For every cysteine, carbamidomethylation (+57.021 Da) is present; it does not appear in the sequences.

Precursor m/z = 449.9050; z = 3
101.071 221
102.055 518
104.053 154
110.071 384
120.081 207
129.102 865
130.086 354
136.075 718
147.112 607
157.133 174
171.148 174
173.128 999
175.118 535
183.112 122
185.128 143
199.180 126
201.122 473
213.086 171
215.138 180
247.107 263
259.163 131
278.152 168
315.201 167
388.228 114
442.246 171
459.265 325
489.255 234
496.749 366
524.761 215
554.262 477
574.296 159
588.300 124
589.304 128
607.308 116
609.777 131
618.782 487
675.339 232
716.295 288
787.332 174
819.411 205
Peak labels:
| m/z | ion |
|---|---|
| 147.112 | y1 +K |
| 819.411 | y6 |
| 524.761 | y8^2 +TQ |
| 574.296 | y9^2 +V |
| 201.122 | b2 +SL |
| 129.102 | y1-H2O |
| 130.086 | y1-NH3 |
| 183.112 | b2-H2O |
| 173.128 | a2 |
| 101.071 | immonium Q |
Suggested sequence: SLVTQCQDLRK
Estimated confidence: 90%
Could also be: none close
Explained intensity: 36%
Cleavages seen: 4 of 10
Source protein: Rac/Cdc42 guanine nucleotide exchange factor 6 (ARHGEF6, A0A671V1Y2)
Order not fixed by the main ion series: S1-L2, T4-Q5, C6-R10

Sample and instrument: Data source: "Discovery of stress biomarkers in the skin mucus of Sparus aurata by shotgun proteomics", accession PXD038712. This one is from Sparus aurata. Sample details: material: skin mucus; treatment: hypoxia. enzyme=trypsin. The mass spectrometer was Q Exactive.